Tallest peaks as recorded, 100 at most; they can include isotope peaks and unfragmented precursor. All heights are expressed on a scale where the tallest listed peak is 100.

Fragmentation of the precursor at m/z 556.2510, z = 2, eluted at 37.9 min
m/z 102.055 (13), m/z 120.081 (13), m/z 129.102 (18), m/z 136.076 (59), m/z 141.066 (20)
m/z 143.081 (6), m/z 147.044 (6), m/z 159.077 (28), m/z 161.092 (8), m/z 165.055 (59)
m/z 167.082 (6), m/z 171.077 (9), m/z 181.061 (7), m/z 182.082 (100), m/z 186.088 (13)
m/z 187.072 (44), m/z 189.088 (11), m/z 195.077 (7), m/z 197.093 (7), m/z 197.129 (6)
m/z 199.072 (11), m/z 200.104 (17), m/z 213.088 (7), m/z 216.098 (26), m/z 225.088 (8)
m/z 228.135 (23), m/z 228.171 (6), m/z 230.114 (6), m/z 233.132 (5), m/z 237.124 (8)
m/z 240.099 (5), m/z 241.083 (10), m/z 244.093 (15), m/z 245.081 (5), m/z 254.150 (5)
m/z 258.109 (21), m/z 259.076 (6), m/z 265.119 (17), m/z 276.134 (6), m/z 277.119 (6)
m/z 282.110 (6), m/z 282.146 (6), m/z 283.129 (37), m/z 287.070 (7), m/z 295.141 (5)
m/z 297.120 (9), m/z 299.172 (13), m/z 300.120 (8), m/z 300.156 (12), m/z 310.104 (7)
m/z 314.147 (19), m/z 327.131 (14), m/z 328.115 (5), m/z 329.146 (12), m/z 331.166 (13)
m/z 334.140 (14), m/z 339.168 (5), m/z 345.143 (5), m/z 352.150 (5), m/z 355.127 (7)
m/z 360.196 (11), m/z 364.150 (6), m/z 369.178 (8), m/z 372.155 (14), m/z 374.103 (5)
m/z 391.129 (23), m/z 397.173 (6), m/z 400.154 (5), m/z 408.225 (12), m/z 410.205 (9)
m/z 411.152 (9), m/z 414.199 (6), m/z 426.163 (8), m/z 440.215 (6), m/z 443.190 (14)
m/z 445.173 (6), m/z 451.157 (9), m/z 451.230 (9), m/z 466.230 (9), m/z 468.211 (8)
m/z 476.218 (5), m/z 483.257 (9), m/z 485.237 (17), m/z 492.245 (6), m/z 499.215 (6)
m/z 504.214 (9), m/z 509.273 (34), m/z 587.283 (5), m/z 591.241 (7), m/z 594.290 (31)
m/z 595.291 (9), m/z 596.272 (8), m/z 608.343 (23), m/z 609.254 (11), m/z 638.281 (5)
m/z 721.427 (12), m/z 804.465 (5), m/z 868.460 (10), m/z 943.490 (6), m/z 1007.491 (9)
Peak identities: 182.082 (y1 +Y), 283.129 (y2 +T), 187.072 (b2 +GE), 300.156 (b3 +I), 414.199 (b4 +N), 485.237 (b5 +A), 265.119 (y2-H2O), 352.150 (y3-H2O), 609.254 (y5-H2O), 282.146 (b3-H2O), 397.173 (b4-NH3), 468.211 (b5-NH3), 596.272 (b6-NH3), 159.077 (a2), 299.172 (int INA), 314.147 (int NAQ), 327.131 (int QES-H2O), 329.146 (int AQE), 345.143 (int QES), 443.190 (int NAQE), 102.055 (Imm-E), 136.076 (Imm-Y)
Candidate peptides:
1. GEINAQESTY, firm
Share of listed intensity explained: 36% | Bond coverage: 6 of 9 | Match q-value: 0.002 | From protein: Glutamine and serine-rich protein 1 (QSER1, Q2KHR3) | Location: 588-597 | Taxon: Homo sapiens | Residues whose order the peaks leave open: G1-E2, Q6-S8
Likely interfering peptide: NEM[Oxidation]LVKSQF [z=2] - 244.093 (b2), 391.129 (b3), 504.214 (b4), 509.273 (y4), 608.343 (y5), 721.427 (y6), 868.460 (y7)

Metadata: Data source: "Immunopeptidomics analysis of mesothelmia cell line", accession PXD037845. The sample under study is from Homo sapiens. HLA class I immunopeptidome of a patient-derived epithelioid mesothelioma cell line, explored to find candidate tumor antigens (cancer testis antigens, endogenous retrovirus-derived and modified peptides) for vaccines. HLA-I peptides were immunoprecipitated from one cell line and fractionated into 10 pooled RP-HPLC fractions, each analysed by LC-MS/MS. Peptides analyzed as is, no protease digest. Spectrometer: Orbitrap Fusion.